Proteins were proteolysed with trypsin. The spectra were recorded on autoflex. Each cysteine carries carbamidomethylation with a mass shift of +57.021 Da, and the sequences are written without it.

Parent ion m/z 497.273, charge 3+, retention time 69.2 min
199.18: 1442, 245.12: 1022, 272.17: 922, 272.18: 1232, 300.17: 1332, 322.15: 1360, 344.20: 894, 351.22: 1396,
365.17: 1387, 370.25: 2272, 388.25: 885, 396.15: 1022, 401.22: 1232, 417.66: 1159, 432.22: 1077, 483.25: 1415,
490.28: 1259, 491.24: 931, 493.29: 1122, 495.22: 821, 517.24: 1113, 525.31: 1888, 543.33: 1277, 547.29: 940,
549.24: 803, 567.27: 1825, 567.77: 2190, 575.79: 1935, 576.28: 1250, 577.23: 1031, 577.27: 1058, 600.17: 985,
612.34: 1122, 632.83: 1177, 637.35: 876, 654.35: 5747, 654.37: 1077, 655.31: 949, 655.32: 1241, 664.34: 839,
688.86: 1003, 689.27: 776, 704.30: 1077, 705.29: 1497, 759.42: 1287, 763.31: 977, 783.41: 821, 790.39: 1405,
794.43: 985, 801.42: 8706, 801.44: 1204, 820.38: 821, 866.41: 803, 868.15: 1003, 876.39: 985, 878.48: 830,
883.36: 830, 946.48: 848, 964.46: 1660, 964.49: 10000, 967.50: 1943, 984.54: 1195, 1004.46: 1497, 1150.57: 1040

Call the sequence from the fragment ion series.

The precursor at m/z 497.273 with charge 3+ has a neutral mass of 1488.797 Da.

Series: y; read from: C-terminus; start: water plus a proton (19.018):
y ion 388.25: +369.23 = a gap (residues unknown)
y ion 525.31: +137.06 = H
y ion 654.35: +129.04 = E
y ion 801.42: +147.07 = F
y ion 964.49: +163.07 = Y
y ion 1150.57: +186.08 = W
Last y ion to MH+: 339.23 = a gap (residues unknown)

Result: {339.23}WYFEH{369.23}, incomplete where a mass is shown.

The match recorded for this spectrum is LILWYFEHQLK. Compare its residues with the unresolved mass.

Gap 339.23 -> LIL (339.252)
Gap 369.23 -> QLK (369.238)
Whole peptide: calculated 1488.813 Da, measured 1488.797.

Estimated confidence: 99%
Fragment assignments: 964.49: y7, 801.42: y6, 654.35: y5, 575.79: y8^2, 525.31: y4, 567.27: y8-NH3^2, 199.18: a2, 401.22: y6^2, 1150.57: y8, 577.23: int(YFEH), 688.86: y10^2, 388.25: y3, 946.48: y7-H2O, 783.41: y6-H2O